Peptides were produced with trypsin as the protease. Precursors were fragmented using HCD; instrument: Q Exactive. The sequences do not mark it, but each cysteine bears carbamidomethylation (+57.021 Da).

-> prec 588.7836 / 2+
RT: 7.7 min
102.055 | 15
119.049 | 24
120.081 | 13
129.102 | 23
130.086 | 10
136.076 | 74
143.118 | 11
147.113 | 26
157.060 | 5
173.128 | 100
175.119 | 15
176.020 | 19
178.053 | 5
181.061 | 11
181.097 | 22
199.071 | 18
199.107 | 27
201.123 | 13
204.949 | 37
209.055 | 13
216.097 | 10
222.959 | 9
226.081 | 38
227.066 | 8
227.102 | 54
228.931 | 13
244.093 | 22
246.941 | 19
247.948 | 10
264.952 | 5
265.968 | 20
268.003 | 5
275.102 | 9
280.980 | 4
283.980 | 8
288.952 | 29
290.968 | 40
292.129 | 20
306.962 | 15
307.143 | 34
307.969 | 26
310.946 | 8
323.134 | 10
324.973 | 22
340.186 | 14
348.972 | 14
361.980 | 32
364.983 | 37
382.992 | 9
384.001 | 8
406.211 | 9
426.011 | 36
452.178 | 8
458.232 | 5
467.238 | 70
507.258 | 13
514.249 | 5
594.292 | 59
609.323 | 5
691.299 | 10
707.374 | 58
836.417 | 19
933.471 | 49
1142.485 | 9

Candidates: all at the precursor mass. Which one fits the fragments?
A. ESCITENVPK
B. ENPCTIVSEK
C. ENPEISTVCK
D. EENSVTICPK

Answer: C
Matches among the b and y ions: 1 for A, 5 for B, 10 for C and 1 for D.

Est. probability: 0.99
Annotated peaks: a1 at 102.055, y1-H2O at 129.102, y1-NH3 at 130.086, y1 at 147.113, a2 at 216.097, b2-H2O at 226.081, b2-NH3 at 227.066, b2 at 244.093, y2 at 307.143, b3-H2O at 323.134, int PEI at 340.186, y3 at 406.211, b4-H2O at 452.178, y8-H2O++ at 458.232, y8++ at 467.238, y4 at 507.258, y5 at 594.292, y6 at 707.374, y7 at 836.417, y8 at 933.471